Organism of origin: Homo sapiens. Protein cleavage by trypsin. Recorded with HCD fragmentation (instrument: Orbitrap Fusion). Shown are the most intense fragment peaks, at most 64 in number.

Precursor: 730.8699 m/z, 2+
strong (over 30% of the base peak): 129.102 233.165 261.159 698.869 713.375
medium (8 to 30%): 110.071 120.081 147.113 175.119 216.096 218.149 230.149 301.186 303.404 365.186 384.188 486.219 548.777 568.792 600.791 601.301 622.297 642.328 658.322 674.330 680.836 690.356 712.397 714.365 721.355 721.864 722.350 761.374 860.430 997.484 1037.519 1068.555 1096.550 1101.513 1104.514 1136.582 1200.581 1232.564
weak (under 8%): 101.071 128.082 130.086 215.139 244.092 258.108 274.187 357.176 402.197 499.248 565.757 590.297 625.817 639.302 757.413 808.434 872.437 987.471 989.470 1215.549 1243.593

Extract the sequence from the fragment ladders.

Precursor neutral mass is 1459.725 Da (m/z 730.8699, charge state 2+).

y-ion ladder, read starting at the C-terminus, from H2O plus a proton (19.018):
y1 147.113: +128.095 = K
y2 218.149: +71.036 = A
y3 365.186: +147.037 = M(+15.99)
y5 601.301: +236.115 = a gap, perhaps H + V
y6 757.413: +156.112 = R
y7 872.437: +115.024 = D
y8 987.471: +115.034 = D
y9 1101.513: +114.042 = N
y10 1200.581: +99.068 = V
Delta (MH+ - last y): 260.15 = a gap, perhaps F + L/I

b fragments, read from the N-terminus, starting with one proton (1.007):
b2 261.159: +260.152 = a gap, perhaps F + L/I
b ion 860.430: +599.271 = unidentified residues
b ion 997.484: +137.054 = H
b ion 1096.550: +99.066 = V
b ion 1243.593: +147.043 = M(+15.99)
Interval from the last b ion to the full peptide (MH+ less H2O): 199.13 = a gap, perhaps A + K

Result: [260.152]VNDDRHVM[+15.9949]AK, incomplete where a mass is shown.

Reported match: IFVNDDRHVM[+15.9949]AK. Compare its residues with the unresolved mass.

- IF: calculated 260.152, observed 260.152
Calculated mass 1459.724 Da; observed 1459.725 Da.

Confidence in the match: high, 99%
Fragment assignments:
immonium H: 110.071
immonium F: 120.081
y1-H2O: 129.102
y1-NH3: 130.086
y1: 147.113
y2: 218.149
a2: 233.165
b2: 261.159
y3-CH4SO: 301.186
y3: 365.186
b8 2+: 499.248
b9 2+: 548.777
y10-CH4SO 2+: 568.792
y10 2+: 600.791
y5: 601.301
b10 2+: 622.297
y11-CH4SO 2+: 642.328
y11 2+: 674.330
precursor-CH4SO 2+: 698.869
precursor-H2O 2+: 721.864
precursor-NH3 2+: 722.350
y6: 757.413
b7: 860.430
y7: 872.437
y8: 987.471
b8: 997.484
a9: 1068.555
b9: 1096.550
y9: 1101.513
y10-CH4SO: 1136.582
y10: 1200.581
b10: 1243.593